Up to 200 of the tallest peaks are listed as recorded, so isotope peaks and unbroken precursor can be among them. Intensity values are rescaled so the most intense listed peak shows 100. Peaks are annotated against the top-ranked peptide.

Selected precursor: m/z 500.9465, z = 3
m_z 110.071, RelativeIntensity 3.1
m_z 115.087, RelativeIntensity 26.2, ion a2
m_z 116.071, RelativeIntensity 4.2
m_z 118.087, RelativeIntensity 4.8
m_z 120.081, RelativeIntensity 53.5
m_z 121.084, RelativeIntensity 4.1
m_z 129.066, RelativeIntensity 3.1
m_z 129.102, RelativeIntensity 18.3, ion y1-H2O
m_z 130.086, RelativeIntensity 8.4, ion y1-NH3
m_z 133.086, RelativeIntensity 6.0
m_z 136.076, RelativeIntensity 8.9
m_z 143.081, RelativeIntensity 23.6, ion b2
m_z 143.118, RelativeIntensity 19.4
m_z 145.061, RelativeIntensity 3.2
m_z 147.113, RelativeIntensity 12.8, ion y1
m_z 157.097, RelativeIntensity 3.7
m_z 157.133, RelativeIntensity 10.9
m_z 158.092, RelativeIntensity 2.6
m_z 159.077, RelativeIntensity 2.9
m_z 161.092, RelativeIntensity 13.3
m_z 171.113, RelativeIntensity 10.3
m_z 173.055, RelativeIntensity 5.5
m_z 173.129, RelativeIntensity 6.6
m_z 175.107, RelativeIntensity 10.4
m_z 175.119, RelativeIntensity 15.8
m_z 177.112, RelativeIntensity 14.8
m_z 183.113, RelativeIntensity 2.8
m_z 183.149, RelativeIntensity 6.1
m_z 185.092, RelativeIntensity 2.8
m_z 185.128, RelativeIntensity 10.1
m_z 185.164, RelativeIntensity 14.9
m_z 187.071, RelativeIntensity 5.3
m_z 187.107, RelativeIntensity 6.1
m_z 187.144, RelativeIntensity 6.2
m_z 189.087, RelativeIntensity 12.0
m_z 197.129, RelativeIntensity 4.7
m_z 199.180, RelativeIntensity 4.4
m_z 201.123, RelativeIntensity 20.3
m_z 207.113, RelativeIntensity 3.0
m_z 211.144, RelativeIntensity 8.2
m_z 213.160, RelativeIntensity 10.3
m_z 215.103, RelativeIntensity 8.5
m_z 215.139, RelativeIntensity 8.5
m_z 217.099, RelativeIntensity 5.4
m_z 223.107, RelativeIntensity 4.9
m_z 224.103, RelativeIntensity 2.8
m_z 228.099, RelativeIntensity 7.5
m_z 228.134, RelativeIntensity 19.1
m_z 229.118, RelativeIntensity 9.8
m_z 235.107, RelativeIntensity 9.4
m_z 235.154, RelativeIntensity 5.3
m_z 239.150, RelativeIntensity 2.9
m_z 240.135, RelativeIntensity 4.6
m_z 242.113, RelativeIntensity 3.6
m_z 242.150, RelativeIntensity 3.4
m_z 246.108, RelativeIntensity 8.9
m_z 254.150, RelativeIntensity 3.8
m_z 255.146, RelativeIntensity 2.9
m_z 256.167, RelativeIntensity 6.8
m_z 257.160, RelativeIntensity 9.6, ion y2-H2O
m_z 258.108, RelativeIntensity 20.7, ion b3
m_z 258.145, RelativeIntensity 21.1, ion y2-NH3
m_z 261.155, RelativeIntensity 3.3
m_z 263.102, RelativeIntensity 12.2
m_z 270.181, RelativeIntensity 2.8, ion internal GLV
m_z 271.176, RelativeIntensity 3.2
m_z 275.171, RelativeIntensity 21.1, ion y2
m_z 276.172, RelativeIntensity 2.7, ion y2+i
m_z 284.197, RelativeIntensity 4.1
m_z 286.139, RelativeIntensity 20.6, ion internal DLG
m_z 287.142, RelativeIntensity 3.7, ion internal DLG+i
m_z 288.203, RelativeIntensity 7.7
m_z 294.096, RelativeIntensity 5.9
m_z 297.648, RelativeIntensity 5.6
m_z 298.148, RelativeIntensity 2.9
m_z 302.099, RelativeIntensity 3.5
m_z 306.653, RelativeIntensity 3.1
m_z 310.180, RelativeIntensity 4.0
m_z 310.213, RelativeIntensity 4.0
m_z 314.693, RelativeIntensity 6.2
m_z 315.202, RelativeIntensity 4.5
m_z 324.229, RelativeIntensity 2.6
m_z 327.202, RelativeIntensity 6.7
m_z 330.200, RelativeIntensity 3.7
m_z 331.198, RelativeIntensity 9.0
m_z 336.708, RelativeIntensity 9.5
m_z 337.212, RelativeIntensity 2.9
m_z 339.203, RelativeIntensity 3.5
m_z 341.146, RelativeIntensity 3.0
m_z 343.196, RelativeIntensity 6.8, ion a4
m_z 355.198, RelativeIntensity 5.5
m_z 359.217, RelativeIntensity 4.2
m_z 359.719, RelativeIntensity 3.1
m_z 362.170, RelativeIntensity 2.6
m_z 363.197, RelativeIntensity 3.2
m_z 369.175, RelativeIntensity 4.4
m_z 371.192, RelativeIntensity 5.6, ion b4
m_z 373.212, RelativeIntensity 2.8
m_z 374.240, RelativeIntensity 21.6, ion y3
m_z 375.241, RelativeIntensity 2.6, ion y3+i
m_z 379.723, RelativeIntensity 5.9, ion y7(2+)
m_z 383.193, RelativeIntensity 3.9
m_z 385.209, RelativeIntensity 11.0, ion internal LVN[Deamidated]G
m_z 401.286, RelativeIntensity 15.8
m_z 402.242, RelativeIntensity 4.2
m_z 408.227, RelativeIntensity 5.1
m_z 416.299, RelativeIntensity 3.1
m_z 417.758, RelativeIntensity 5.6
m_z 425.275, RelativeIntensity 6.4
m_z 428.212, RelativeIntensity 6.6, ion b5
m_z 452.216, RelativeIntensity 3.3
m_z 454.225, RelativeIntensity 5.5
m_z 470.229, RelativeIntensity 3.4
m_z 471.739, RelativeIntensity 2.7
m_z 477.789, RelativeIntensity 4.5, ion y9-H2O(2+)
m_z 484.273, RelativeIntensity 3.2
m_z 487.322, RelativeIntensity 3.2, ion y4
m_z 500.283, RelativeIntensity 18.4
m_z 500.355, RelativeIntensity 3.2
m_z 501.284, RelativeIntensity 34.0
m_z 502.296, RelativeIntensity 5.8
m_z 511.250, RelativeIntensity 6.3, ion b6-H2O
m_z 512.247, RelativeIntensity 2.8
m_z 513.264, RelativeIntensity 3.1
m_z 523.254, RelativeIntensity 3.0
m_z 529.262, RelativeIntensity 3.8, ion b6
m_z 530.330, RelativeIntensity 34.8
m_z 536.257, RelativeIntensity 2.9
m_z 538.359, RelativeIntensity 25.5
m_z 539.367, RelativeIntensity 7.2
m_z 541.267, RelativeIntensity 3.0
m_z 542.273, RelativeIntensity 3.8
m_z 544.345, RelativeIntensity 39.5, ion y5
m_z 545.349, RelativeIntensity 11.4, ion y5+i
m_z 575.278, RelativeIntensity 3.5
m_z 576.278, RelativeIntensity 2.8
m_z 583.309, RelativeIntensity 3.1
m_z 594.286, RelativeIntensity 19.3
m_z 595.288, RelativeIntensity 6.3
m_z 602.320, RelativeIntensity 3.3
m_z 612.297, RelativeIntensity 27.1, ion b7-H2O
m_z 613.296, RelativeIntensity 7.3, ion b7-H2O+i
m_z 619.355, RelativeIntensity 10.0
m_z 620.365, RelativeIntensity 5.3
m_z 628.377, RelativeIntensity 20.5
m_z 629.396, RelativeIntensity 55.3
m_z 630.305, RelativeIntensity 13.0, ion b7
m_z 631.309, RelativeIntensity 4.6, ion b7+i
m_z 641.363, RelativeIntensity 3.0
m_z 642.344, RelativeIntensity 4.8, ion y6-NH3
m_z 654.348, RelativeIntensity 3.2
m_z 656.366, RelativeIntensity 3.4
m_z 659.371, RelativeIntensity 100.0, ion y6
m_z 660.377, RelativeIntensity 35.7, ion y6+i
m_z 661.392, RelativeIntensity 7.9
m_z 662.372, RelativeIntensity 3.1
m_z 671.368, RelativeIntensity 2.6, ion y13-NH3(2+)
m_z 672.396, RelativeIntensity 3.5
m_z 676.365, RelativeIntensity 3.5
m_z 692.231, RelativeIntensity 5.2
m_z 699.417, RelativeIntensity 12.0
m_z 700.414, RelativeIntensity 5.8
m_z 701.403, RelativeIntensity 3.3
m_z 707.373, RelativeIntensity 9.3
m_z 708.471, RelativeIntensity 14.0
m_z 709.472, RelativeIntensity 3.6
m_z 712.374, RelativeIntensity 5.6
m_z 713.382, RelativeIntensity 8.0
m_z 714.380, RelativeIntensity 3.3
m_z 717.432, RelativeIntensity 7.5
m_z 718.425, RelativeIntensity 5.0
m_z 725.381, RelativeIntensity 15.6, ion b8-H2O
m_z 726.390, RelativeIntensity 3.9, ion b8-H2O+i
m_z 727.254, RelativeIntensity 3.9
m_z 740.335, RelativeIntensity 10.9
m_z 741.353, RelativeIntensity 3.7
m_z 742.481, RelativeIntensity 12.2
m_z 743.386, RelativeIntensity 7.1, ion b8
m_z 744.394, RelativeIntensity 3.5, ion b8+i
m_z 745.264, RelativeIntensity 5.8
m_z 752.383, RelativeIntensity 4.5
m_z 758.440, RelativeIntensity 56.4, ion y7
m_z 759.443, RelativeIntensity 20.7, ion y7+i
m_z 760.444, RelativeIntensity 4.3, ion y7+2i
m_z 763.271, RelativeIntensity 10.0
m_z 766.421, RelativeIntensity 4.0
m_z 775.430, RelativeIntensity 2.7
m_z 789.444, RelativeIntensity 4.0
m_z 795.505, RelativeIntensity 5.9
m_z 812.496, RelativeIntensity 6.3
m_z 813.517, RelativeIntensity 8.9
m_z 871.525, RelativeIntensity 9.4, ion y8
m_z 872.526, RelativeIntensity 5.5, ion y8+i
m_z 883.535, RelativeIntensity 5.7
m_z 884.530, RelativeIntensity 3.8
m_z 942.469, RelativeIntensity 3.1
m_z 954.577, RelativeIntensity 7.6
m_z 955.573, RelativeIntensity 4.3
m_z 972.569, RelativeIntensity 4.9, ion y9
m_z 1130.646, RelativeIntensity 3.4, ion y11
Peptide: AADLGTTLVN[Deamidated]GLVQK
How sure: 0.99
PTMs: deamidation on N10
Molecular formula: C65H113N17O23
Calculated mass: 1499.8195 Da
Share of listed intensity explained: 36%
Bond coverage: 13 of 14
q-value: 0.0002
Precursor neutral mass: 1499.818 Da
Residues the ladder does not order: none

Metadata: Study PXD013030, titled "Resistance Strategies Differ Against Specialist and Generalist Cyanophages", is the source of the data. Proteins were proteolysed with trypsin. Mass spectrometer Q Exactive, fragmentation HCD.